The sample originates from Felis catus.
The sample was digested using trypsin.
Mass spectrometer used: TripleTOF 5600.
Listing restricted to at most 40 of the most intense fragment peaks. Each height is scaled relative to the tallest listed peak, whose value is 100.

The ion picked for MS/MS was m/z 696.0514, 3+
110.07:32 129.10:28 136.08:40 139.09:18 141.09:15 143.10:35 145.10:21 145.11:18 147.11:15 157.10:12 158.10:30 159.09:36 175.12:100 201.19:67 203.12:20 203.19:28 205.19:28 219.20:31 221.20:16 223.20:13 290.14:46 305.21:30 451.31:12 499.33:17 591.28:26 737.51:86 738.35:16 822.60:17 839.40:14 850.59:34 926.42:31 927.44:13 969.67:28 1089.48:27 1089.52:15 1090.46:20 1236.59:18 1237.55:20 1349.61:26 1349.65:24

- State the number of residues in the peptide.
  A total of 12 residues.

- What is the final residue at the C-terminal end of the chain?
  Arginine, i.e. R.

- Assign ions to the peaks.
  175.12	y1
737.51	b1
290.14	y2
136.08	immonium Y
850.59	b2
926.42	y8
305.21	cleaved tag
969.67	a3
1089.48	y9
591.28	y5
1349.65	y11
499.33	b3(2+)
822.60	a2
738.35	y6
839.40	y7

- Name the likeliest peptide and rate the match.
  (itraq8)-K(itraq8)LFYSTFATEDR
Estimated confidence: firm

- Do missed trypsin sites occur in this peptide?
  1, located after K1.

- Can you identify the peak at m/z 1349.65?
  Identity of m/z 1349.65: y11 - the last 11 residues (LFYSTFATEDR), charge 1+.